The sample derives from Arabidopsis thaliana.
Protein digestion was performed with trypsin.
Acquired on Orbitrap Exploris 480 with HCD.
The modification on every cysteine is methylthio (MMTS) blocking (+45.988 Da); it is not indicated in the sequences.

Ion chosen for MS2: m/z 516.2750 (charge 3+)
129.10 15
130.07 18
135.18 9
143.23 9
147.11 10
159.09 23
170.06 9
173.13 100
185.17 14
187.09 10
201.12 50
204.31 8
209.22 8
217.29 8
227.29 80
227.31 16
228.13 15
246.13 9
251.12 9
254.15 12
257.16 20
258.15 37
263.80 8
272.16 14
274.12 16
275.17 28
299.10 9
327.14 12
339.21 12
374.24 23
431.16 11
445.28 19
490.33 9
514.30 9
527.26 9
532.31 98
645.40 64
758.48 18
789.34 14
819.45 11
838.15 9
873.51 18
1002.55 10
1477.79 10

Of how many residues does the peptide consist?
14 residues.

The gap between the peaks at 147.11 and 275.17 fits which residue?
Subtraction gives 128.06, which matches the residue mass of glutamine (Q) (128.06).

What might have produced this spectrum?
1. SLASWEDLLSAVQK - 0.99

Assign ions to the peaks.
129.10: y1-H2O | 147.11: y1 | 159.09: immonium W | 173.13: a2 | 201.12: b2 | 228.13: VQ internal | 246.13: SW-CO internal | 254.15: b3-H2O | 257.16: y2-H2O | 258.15: y2-NH3 | 272.16: b3 | 274.12: SW internal | 275.17: y2 | 374.24: y3 | 431.16: WED internal | 445.28: y4 | 514.30: y5-H2O | 527.26: b5-H2O | 532.31: y5 | 645.40: y6 | 758.48: y7 | 789.34: b7 | 873.51: y8 | 1002.55: y9

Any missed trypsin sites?
No site was missed.

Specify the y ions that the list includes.
y1, y2, y3, y4, y5, y6, y7, y8 and y9.

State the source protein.
Uncharacterized protein (At5g06590, A0A178UL20), residues 243 to 256 (not unique: other genes encoding it, 3).